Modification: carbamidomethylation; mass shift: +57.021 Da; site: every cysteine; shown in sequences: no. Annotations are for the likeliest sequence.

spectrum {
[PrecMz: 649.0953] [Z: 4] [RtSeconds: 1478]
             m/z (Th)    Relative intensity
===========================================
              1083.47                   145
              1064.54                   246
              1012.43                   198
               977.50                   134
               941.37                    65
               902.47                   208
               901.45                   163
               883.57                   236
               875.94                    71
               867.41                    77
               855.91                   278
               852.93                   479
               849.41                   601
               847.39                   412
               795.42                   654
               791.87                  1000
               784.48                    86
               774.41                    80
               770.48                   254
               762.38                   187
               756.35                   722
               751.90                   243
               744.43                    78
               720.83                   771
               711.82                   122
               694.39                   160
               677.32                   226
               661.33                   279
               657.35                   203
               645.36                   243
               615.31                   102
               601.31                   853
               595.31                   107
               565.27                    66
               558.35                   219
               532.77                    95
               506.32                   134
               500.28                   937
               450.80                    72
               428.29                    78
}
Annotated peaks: 791.87 y15²⁺; 500.28 y4; 720.83 y13²⁺; 756.35 y14²⁺; 849.41 y7; 847.39 y16-NH3²⁺; 855.91 y16²⁺; 770.48 b7; 1064.54 y9; 883.57 b8; 677.32 y12²⁺; 762.38 y6; 506.32 b9²⁺; 977.50 y8; 711.82 y13-H2O²⁺; 615.31 y5; 532.77 y9²⁺
Suggested sequence: VKKITAELQAASSSDSKSFDPVER - high
Mods: none
Calculated monoisotopic mass: 2592.3395 Da
Order taken from the database: V1-E7, S13-D15, P21-R24

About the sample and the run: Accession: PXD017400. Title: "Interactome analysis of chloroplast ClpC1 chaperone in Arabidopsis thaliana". Organism(s): Arabidopsis thaliana. The sample: material: rosette leaf, StrepTactin affinity eluate. Digestion was done with trypsin. Instrument of acquisition: Q Exactive.